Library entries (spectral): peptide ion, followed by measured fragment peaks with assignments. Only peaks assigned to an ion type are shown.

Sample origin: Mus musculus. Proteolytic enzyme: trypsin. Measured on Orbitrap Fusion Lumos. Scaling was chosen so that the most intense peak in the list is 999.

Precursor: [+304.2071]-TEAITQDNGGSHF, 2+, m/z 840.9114
110.071 999 imm H
197.103 77 int. SH-CO
225.098 261 int. SH
230.114 62 int. TQ
285.135 213 y2-H2O
303.145 749 y2
305.214 153 intact tag
345.141 53 int. TQD
378.269 47 a1
390.178 151 y3
406.262 226 b1
447.199 76 y4
504.221 166 y5
535.306 328 b2
578.347 85 a3
601.237 53 y6-NH3
606.342 677 b3
618.263 206 y6
691.433 98 a4
719.427 728 b4
733.291 150 y7
802.465 86 b5-H2O
820.475 227 b5
844.325 55 y8-NH3
930.521 74 b6-H2O
944.385 60 y9-H2O
948.532 113 b6
962.397 192 y9
1063.560 232 b7
1146.517 48 y11
1177.601 79 b8
1234.625 112 b9
1275.571 59 y12
1291.646 109 b10
1350.680 44 a11
1360.658 88 b11-H2O
1378.674 100 b11
Certainty: confident